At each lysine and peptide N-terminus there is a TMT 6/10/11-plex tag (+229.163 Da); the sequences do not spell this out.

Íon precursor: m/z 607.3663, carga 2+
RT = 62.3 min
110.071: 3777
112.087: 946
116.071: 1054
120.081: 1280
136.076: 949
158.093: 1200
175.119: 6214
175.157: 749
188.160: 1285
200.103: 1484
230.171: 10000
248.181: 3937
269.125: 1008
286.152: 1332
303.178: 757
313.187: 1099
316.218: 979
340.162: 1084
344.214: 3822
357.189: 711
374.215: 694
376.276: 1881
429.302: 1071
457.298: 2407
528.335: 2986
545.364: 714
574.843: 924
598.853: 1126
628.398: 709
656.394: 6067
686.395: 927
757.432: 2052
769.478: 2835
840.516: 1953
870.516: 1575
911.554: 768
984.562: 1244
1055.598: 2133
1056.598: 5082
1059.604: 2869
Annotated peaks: 175.119: y1 +R, 303.178: y2 +Q, 374.215: y3 +A, 686.395: y6 +QLA, 757.432: y7 +A, 870.516: y8 +L, 344.214: b1 +N, 457.298: b2 +L, 528.335: b3 +A, 656.394: b4 +Q, 769.478: b5 +L, 840.516: b6 +A, 911.554: b7 +A, 158.093: y1-17, 286.152: y2-17, 357.189: y3-17, 316.218: a1, 429.302: a2, 628.398: a4, 598.853: prec-17^2, 200.103: internal-AQ, 313.187: internal-LAQ, 112.087: imm(R-17), 230.171: cleaved tag
Call: NLAQLAAQR
Confidence: very high, 99%
Lower-ranked matches: none
Mass error: +3.2 ppm
Share of listed intensity explained: 64%
Backbone bonds with an ion: 8 of 8
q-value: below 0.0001
Protein: Calcineurin-binding protein cabin-1 (CABIN1, Q9Y6J0)
Species: Homo sapiens

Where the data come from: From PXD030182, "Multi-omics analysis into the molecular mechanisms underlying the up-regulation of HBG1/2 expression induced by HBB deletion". The sample originates from Homo sapiens. Sample details: strain: HUDEP2; material: cells; mixed conditions: wild type and HBB knockout. The proteins had been digested by trypsin. Fragmentation: HCD; instrument: LTQ Orbitrap.